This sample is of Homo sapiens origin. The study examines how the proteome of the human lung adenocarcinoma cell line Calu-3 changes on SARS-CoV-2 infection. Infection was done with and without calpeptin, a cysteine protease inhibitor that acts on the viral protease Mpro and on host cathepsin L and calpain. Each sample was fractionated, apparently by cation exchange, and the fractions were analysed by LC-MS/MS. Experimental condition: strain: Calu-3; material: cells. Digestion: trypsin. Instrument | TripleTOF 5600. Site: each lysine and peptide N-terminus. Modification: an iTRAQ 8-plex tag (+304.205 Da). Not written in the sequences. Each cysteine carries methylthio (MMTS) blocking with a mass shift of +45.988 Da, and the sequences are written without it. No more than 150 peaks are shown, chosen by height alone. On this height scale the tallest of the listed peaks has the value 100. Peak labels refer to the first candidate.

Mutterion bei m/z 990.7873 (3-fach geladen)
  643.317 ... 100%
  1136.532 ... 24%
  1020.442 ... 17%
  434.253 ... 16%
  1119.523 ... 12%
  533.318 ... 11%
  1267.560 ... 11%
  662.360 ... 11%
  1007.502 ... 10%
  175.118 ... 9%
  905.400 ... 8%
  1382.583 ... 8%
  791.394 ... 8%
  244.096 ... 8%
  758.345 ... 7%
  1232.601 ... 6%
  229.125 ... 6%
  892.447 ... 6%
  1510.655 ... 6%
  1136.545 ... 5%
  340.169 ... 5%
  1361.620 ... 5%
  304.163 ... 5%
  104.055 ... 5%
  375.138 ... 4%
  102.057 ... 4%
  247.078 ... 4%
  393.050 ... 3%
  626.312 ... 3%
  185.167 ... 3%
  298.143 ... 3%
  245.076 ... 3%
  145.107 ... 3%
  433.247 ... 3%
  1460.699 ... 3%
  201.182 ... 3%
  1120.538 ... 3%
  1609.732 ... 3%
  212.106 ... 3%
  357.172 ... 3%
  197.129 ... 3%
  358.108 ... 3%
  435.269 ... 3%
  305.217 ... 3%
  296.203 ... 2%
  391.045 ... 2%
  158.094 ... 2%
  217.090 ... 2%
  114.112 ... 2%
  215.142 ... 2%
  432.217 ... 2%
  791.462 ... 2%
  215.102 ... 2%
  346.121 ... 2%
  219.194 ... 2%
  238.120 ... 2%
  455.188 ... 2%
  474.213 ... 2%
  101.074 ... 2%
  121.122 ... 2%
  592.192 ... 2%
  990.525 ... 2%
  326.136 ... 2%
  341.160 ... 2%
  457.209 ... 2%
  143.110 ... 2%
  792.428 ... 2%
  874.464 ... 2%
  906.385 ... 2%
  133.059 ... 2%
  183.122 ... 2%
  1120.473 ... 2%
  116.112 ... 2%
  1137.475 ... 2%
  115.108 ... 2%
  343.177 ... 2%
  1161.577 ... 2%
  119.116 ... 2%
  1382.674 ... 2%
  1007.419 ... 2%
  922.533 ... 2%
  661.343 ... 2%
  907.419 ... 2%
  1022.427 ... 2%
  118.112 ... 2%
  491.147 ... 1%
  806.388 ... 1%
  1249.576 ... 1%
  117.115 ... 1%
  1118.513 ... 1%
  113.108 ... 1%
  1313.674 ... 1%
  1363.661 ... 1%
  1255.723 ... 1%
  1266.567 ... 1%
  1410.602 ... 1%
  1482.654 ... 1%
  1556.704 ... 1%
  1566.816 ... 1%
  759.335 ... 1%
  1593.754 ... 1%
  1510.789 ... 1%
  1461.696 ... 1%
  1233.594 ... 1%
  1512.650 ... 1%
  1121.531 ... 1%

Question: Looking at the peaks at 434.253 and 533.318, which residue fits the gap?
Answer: The gap equals 99.065 and corresponds to valine (V), which has a residue mass of 99.068.

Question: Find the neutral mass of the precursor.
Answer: (m/z − 1.00728) × 3 = 2969.340 Da.

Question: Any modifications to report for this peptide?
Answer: None to report.

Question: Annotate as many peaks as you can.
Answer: y1 (175.118), y2 (304.163), y3 (432.217), y5 (643.317), y6 (758.345), y7 (905.400), y8 (1020.442), y9 (1119.523), y10 (1232.601), y11 (1361.620), y12 (1460.699), b1 (434.253), b2 (533.318), b3 (662.360), b4 (791.394), b5 (892.447), b6 (1007.502), b7 (1136.532), b8 (1267.560), b9 (1382.583), b10 (1510.655), b11 (1609.732), y1-NH3 (158.094), b7-H2O (1118.513), b8-H2O (1249.576), a10 (1482.654), int(VD) (215.102), int(DE) (245.076), int(ETD) (346.121), int(DPNQ) (455.188), immonium M (104.055), tag reporter (113.108), tag reporter (114.112), tag reporter (115.108), tag reporter (116.112), tag reporter (117.115), tag reporter (118.112), tag reporter (119.116), tag reporter (121.122), y10 isotope (1233.594), y12 isotope (1461.696)

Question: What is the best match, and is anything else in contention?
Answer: EVEETDEMDQVELVDFDPNQER
Est. probability: 99%

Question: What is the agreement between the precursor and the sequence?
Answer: The theoretical m/z is 990.7870, which gives an error of +0.3 ppm.

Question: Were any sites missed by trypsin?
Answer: Count: 0.

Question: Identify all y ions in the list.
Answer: y1, y2, y3, y5, y6, y7, y8, y9, y10, y11 and y12.